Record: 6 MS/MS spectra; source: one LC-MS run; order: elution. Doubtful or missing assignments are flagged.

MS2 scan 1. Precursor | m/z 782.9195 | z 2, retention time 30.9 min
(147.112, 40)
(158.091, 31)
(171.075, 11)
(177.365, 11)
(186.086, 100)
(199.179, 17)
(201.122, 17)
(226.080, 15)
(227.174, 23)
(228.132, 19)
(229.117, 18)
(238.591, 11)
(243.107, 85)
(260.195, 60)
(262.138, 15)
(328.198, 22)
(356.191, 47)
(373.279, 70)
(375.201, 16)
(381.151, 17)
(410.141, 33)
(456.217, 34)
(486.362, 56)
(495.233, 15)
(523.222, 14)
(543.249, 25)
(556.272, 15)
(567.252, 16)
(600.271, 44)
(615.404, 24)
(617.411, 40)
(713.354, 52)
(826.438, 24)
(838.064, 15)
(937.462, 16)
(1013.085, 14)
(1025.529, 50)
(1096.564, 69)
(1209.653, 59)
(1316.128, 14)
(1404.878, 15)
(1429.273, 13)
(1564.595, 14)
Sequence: NAGILAAQIIGSH(+57.02)DK
Est. probability: 75%
Fragment matches:
(147.112, 40) y1
(158.091, 31) a2
(171.075, 11) n/a
(177.365, 11) n/a
(186.086, 100) b2
(199.179, 17) internal IL-CO
(201.122, 17) n/a
(226.080, 15) b3-NH3
(227.174, 23) internal IL
(228.132, 19) n/a
(229.117, 18) n/a
(238.591, 11) n/a
(243.107, 85) b3
(260.195, 60) n/a
(262.138, 15) y2
(328.198, 22) a4
(356.191, 47) b4
(373.279, 70) n/a
(375.201, 16) n/a
(381.151, 17) n/a
(410.141, 33) n/a
(456.217, 34) y3
(486.362, 56) n/a
(495.233, 15) n/a
(523.222, 14) n/a
(543.249, 25) y4
(556.272, 15) n/a
(567.252, 16) n/a
(600.271, 44) y5
(615.404, 24) n/a
(617.411, 40) n/a
(713.354, 52) y6
(826.438, 24) y7
(838.064, 15) n/a
(937.462, 16) y8-NH3
(1013.085, 14) n/a
(1025.529, 50) y9
(1096.564, 69) y10
(1209.653, 59) y11
(1316.128, 14) n/a
(1404.878, 15) n/a
(1429.273, 13) n/a
(1564.595, 14) n/a

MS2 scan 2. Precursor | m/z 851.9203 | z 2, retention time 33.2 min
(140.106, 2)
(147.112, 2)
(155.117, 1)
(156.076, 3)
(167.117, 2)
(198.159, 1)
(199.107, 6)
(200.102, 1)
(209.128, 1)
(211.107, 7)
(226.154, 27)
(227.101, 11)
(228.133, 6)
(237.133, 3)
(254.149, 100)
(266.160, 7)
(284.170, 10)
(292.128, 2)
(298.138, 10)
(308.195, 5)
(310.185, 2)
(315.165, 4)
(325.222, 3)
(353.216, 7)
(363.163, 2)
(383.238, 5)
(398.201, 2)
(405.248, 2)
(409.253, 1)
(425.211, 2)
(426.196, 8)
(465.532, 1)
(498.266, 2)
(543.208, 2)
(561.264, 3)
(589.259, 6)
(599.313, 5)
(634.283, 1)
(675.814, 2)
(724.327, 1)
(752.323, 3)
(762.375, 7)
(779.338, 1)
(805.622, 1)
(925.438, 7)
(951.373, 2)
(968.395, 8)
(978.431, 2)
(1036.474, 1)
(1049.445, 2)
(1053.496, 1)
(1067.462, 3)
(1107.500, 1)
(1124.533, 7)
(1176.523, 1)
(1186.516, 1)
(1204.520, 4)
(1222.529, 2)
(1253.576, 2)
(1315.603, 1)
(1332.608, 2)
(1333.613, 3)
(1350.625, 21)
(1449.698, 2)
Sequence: (+26.02)-LNVPEAQYYTDVHK
Est. probability: 85%
Fragment matches:
(140.106, 2) b1
(147.112, 2) y1
(155.117, 1) n/a
(156.076, 3) n/a
(167.117, 2) n/a
(198.159, 1) n/a
(199.107, 6) internal PE-CO
(200.102, 1) internal AQ
(209.128, 1) n/a
(211.107, 7) n/a
(226.154, 27) a2
(227.101, 11) internal PE
(228.133, 6) n/a
(237.133, 3) internal VH
(254.149, 100) b2
(266.160, 7) y2-H2O
(284.170, 10) y2
(292.128, 2) internal QY
(298.138, 10) internal PEA
(308.195, 5) n/a
(310.185, 2) n/a
(315.165, 4) n/a
(325.222, 3) a3
(353.216, 7) b3
(363.163, 2) internal AQY
(383.238, 5) y3
(398.201, 2) n/a
(405.248, 2) n/a
(409.253, 1) n/a
(425.211, 2) n/a
(426.196, 8) internal PEAQ
(465.532, 1) n/a
(498.266, 2) y4
(543.208, 2) internal YYTD
(561.264, 3) n/a
(589.259, 6) internal PEAQY
(599.313, 5) y5
(634.283, 1) n/a
(675.814, 2) y11 2+
(724.327, 1) n/a
(752.323, 3) internal PEAQYY
(762.375, 7) y6
(779.338, 1) n/a
(805.622, 1) n/a
(925.438, 7) y7
(951.373, 2) n/a
(968.395, 8) n/a
(978.431, 2) n/a
(1036.474, 1) y8-NH3
(1049.445, 2) n/a
(1053.496, 1) y8
(1067.462, 3) n/a
(1107.500, 1) y9-NH3
(1124.533, 7) y9
(1176.523, 1) n/a
(1186.516, 1) n/a
(1204.520, 4) n/a
(1222.529, 2) n/a
(1253.576, 2) y10
(1315.603, 1) n/a
(1332.608, 2) y11-H2O
(1333.613, 3) y11-H2O isotope
(1350.625, 21) y11
(1449.698, 2) y12

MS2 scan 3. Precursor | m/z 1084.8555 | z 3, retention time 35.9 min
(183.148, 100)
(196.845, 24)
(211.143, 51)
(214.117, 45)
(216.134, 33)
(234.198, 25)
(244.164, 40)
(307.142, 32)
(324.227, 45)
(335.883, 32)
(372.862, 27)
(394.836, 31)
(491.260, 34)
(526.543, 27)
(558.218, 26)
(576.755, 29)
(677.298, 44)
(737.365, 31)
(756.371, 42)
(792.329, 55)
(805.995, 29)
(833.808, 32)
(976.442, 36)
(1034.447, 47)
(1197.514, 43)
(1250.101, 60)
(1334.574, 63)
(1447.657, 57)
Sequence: SKGFAYTPIIASGNNANVLHYIEN(+0.98)NQQC(+57.02)K
Est. probability: 80%
Alternative assignments: SKGFAYTPIIASGNNANVLHYIENN(+0.98)QQC(+57.02)K, probability 5%
Too few site-determining ions to place the modification firmly.
Fragment matches for the leading candidate:
(183.148, 100) n/a
(196.845, 24) n/a
(211.143, 51) n/a
(214.117, 45) n/a
(216.134, 33) b2
(234.198, 25) n/a
(244.164, 40) n/a
(307.142, 32) y2
(324.227, 45) internal PII
(335.883, 32) n/a
(372.862, 27) n/a
(394.836, 31) n/a
(491.260, 34) b5
(526.543, 27) n/a
(558.218, 26) n/a
(576.755, 29) n/a
(677.298, 44) y5
(737.365, 31) b7-H2O
(756.371, 42) n/a
(792.329, 55) y6
(805.995, 29) n/a
(833.808, 32) n/a
(976.442, 36) n/a
(1034.447, 47) y8
(1197.514, 43) y9
(1250.101, 60) n/a
(1334.574, 63) y10
(1447.657, 57) y11

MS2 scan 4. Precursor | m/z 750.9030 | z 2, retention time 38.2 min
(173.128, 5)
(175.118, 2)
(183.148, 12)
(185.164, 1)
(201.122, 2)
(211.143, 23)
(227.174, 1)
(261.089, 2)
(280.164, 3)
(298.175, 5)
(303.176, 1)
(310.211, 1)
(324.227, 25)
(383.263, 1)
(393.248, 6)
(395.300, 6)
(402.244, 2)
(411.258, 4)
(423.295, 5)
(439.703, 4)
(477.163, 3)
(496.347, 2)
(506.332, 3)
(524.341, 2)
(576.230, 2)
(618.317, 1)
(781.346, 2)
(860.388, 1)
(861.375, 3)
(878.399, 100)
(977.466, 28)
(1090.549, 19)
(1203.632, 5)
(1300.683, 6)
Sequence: SLPLLVPM(+31.99)SEVAGR
Est. probability: 90%
Fragment matches:
(173.128, 5) a2
(175.118, 2) y1
(183.148, 12) internal LP-CO
(185.164, 1) n/a
(201.122, 2) b2
(211.143, 23) internal LP
(227.174, 1) internal LL
(261.089, 2) internal PM(+31.99)
(280.164, 3) b3-H2O
(298.175, 5) b3
(303.176, 1) y3
(310.211, 1) internal LVP
(324.227, 25) internal LPL
(383.263, 1) a4
(393.248, 6) b4-H2O
(395.300, 6) n/a
(402.244, 2) y4
(411.258, 4) b4
(423.295, 5) internal PLLV
(439.703, 4) y8 2+
(477.163, 3) internal PM(+31.99)SE
(496.347, 2) a5
(506.332, 3) b5-H2O
(524.341, 2) b5
(576.230, 2) internal PM(+31.99)SEV
(618.317, 1) y6
(781.346, 2) y7
(860.388, 1) y8-H2O
(861.375, 3) y8-NH3
(878.399, 100) y8
(977.466, 28) y9
(1090.549, 19) y10
(1203.632, 5) y11
(1300.683, 6) y12

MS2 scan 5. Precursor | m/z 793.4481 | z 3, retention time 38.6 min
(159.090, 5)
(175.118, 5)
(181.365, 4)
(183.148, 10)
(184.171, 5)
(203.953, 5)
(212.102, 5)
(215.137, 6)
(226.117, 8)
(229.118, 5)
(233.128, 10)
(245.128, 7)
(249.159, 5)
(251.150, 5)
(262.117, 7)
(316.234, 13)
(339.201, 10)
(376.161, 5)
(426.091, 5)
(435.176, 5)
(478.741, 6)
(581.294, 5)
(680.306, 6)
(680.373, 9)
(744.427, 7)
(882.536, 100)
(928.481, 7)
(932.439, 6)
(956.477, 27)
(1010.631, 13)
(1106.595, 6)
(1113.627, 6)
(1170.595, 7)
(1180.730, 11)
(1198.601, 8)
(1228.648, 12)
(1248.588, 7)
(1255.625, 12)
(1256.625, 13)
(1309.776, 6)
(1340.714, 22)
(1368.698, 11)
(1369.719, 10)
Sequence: RPTPEVFEIEGLKPIQVEIR(+28.03)
Est. probability: 30%
Fragment matches:
(159.090, 5) n/a
(175.118, 5) n/a
(181.365, 4) n/a
(183.148, 10) n/a
(184.171, 5) n/a
(203.953, 5) n/a
(212.102, 5) n/a
(215.137, 6) n/a
(226.117, 8) n/a
(229.118, 5) internal EV
(233.128, 10) n/a
(245.128, 7) n/a
(249.159, 5) n/a
(251.150, 5) n/a
(262.117, 7) n/a
(316.234, 13) y2
(339.201, 10) internal PIQ
(376.161, 5) n/a
(426.091, 5) n/a
(435.176, 5) n/a
(478.741, 6) b8 2+
(581.294, 5) b5
(680.306, 6) n/a
(680.373, 9) b6
(744.427, 7) n/a
(882.536, 100) y7
(928.481, 7) a8
(932.439, 6) n/a
(956.477, 27) b8
(1010.631, 13) y8
(1106.595, 6) n/a
(1113.627, 6) n/a
(1170.595, 7) n/a
(1180.730, 11) y10
(1198.601, 8) b10
(1228.648, 12) n/a
(1248.588, 7) n/a
(1255.625, 12) b11
(1256.625, 13) b11 isotope
(1309.776, 6) y11
(1340.714, 22) a12
(1368.698, 11) b12
(1369.719, 10) n/a

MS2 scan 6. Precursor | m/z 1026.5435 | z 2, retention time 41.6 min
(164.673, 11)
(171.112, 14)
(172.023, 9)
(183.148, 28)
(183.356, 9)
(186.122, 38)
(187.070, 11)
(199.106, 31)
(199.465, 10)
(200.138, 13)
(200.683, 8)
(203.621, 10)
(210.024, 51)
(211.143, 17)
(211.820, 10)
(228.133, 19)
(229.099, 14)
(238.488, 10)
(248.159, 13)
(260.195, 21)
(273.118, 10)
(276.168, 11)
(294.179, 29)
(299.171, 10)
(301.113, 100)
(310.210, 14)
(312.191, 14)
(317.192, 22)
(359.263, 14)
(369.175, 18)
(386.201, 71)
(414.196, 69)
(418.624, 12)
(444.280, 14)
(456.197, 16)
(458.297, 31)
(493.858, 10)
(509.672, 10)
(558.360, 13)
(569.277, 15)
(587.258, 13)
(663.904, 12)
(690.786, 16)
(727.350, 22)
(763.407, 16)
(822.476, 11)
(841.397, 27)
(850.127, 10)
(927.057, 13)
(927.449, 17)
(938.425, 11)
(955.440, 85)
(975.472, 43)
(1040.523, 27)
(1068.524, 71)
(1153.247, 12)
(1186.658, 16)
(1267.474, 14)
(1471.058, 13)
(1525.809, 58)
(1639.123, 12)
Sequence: AN(+0.98)NLIPMLSAGFHNIPLTK
Est. probability: 65%
Alternative assignments: ANN(+0.98)LIPMLSAGFHNIPLTK, probability 5%
Too few site-determining ions to place the modification firmly.
Fragment matches for the leading candidate:
(164.673, 11) n/a
(171.112, 14) n/a
(172.023, 9) n/a
(183.148, 28) n/a
(183.356, 9) n/a
(186.122, 38) n/a
(187.070, 11) b2
(199.106, 31) n/a
(199.465, 10) n/a
(200.138, 13) n/a
(200.683, 8) n/a
(203.621, 10) n/a
(210.024, 51) n/a
(211.143, 17) n/a
(211.820, 10) n/a
(228.133, 19) n/a
(229.099, 14) n/a
(238.488, 10) n/a
(248.159, 13) y2
(260.195, 21) n/a
(273.118, 10) a3
(276.168, 11) n/a
(294.179, 29) internal PLT-H2O
(299.171, 10) n/a
(301.113, 100) b3
(310.210, 14) n/a
(312.191, 14) internal PLT
(317.192, 22) n/a
(359.263, 14) n/a
(369.175, 18) n/a
(386.201, 71) a4
(414.196, 69) b4
(418.624, 12) n/a
(444.280, 14) n/a
(456.197, 16) internal GFHN
(458.297, 31) y4
(493.858, 10) n/a
(509.672, 10) n/a
(558.360, 13) n/a
(569.277, 15) n/a
(587.258, 13) n/a
(663.904, 12) n/a
(690.786, 16) n/a
(727.350, 22) n/a
(763.407, 16) y14 2+
(822.476, 11) y7
(841.397, 27) n/a
(850.127, 10) n/a
(927.057, 13) n/a
(927.449, 17) n/a
(938.425, 11) n/a
(955.440, 85) n/a
(975.472, 43) n/a
(1040.523, 27) n/a
(1068.524, 71) n/a
(1153.247, 12) n/a
(1186.658, 16) n/a
(1267.474, 14) n/a
(1471.058, 13) n/a
(1525.809, 58) y14
(1639.123, 12) n/a

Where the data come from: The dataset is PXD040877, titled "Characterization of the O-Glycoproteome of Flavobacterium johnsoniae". Taxonomy: Flavobacterium johnsoniae UW101. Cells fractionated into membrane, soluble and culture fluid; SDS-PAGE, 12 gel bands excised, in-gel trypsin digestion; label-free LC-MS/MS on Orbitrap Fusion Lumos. The sample: strain: UW101; material: soluble fraction; extract: SDS-PAGE gel bands, trypsin digest. Peptides were generated by digestion with trypsin. Instrument | Orbitrap Fusion Lumos.